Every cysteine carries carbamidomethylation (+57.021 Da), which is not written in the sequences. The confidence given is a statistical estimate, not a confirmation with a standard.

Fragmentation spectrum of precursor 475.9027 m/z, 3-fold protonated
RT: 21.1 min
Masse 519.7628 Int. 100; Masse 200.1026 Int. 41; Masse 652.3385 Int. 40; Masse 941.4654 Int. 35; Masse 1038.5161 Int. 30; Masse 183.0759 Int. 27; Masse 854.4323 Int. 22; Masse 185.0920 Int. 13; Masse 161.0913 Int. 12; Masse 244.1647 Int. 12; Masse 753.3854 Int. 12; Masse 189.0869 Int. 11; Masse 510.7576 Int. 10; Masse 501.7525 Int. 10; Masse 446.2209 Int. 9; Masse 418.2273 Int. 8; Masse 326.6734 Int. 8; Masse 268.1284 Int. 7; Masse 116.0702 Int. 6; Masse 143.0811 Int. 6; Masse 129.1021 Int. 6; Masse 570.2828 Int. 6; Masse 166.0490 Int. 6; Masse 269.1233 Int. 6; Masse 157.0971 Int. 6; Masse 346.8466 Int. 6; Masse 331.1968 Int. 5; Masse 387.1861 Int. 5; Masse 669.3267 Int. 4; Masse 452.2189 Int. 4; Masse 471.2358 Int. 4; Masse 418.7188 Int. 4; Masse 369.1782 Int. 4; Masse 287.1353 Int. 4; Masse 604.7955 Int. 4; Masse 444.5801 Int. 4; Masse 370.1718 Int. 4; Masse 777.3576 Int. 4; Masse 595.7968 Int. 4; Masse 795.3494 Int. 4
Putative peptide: AQSTPSTTPHSSPK
ID confidence: almost certain, 99%
Elemental formula: C59H96N18O23; Calculated mass: 1424.6896 Da; Bonds covered: 10 of 13; Protein: Putative monooxygenase p33MONOX (KIAA1191, Q96A73); Residues: 172-185; Measured neutral mass: 1424.686 Da; Order not shown by the fragments: A1-Q2, P9-H10, P13-K14
Annotation:
129.1021: y1-H2O+
157.0971: y3-H2O++
161.0913: int. ST-CO
183.0759: b2-NH3+
185.0920: int. PS
189.0869: int. ST
200.1026: b2+
244.1647: y2+
269.1233: b3-H2O+
287.1353: b3+
326.6734: y6++
331.1968: y3+
370.1718: b4-H2O+
387.1861: int. TPST
418.2273: y4+
418.7188: y8-H2O++
471.2358: y9++
510.7576: y10-H2O++
519.7628: y10++
570.2828: y11++
604.7955: y12-H2O++
652.3385: y6+
753.3854: y7+
854.4323: y8+
941.4654: y9+
1038.5161: y10+

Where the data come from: Source species: Homo sapiens. Fragmented by HCD.